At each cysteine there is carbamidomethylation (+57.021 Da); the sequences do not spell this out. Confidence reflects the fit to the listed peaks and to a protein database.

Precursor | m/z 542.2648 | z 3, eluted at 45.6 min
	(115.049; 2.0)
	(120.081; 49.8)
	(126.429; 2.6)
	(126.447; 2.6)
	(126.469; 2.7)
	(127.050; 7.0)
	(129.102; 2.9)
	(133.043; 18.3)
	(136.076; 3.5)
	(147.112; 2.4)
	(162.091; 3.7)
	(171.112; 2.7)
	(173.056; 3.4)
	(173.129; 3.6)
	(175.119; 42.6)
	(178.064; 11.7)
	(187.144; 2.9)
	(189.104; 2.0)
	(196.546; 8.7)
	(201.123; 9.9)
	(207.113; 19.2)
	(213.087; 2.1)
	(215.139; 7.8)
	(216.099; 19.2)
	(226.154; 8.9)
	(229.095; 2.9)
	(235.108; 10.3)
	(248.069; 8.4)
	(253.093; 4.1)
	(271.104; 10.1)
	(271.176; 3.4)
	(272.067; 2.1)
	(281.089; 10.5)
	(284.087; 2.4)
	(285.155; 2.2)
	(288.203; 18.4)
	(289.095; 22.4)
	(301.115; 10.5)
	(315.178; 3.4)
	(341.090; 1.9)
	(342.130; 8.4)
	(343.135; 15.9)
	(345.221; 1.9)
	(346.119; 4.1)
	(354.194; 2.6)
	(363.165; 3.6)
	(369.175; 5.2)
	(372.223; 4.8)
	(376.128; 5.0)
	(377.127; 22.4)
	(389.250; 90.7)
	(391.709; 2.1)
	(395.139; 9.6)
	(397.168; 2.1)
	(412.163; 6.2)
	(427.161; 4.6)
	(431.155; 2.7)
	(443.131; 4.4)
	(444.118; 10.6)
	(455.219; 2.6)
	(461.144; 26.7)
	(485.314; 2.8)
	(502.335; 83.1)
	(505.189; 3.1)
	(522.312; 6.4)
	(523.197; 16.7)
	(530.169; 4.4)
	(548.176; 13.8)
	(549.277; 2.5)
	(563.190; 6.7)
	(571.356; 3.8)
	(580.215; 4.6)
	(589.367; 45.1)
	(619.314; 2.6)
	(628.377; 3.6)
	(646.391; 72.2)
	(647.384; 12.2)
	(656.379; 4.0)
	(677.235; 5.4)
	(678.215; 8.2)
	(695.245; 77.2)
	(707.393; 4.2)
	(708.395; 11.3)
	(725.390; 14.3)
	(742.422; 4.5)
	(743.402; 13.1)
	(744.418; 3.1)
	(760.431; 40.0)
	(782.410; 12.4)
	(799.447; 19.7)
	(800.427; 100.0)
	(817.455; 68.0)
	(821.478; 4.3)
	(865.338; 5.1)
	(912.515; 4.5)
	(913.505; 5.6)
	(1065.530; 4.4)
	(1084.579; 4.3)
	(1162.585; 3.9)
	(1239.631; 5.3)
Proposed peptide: FSCQGDIGNGSITLR (confidence 0.99)
Modifications: only the fixed ones | Formula: C67H109N21O24S | Monoisotopic mass: 1623.7675 Da | Precursor mass error: +3.1 ppm | Backbone bonds with an ion: 13 of 14 | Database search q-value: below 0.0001 | Protein: DNA sliding clamp PCNA (SMACR_04881, A0A8S8ZZH9) | Species: Sordaria macrospora | Residues the ladder does not order: F1-S2
Peak annotations: [(120.081, "immonium F"), (133.043, "immonium C(cam)"), (171.112, "int(IG)"), (173.056, "int(GD)"), (173.129, "int(SI-CO)"), (175.119, "y(1)"), (187.144, "int(IT-CO)"), (201.123, "int(SI)"), (207.113, "a(2)"), (215.139, "int(IT)"), (229.095, "int(GNG)"), (235.108, "b(2)"), (248.069, "int(SC)"), (271.176, "y(2)-NH3"), (285.155, "int(IGN)"), (288.203, "y(2)"), (289.095, "int(CQ)"), (301.115, "int(QGD)"), (346.119, "int(CQG)"), (372.223, "y(3)-NH3"), (376.128, "int(SCQ)"), (377.127, "b(3)-H2O"), (389.250, "y(3)"), (395.139, "b(3)"), (461.144, "int(CQGD)"), (502.335, "y(4)"), (505.189, "b(4)-H2O"), (523.197, "b(4)"), (563.190, "b(5)-NH3"), (571.356, "y(5)-H2O"), (580.215, "b(5)"), (589.367, "y(5)"), (628.377, "y(6)-H2O"), (646.391, "y(6)"), (677.235, "b(6)-H2O"), (678.215, "b(6)-NH3"), (695.245, "b(6)"), (742.422, "y(7)-H2O"), (743.402, "y(7)-NH3"), (760.431, "y(7)"), (799.447, "y(8)-H2O"), (800.427, "y(8)-NH3"), (817.455, "y(8)"), (913.505, "y(9)-NH3"), (1084.579, "y(11)-H2O")]

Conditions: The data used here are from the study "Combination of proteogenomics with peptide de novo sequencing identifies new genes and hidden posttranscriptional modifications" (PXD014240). The biological material was derived from Sordaria macrospora. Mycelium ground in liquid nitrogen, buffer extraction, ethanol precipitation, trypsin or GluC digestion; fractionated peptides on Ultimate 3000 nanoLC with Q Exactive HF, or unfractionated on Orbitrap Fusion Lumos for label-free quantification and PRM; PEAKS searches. The sample: strain: R19027 (wild type); genotype: wild type; genome: PRJNA391581; material: mycelium; time: 7 days; medium: BMM liquid medium; method: trypsin digestion, pH 8. Peptides were generated by digestion with trypsin.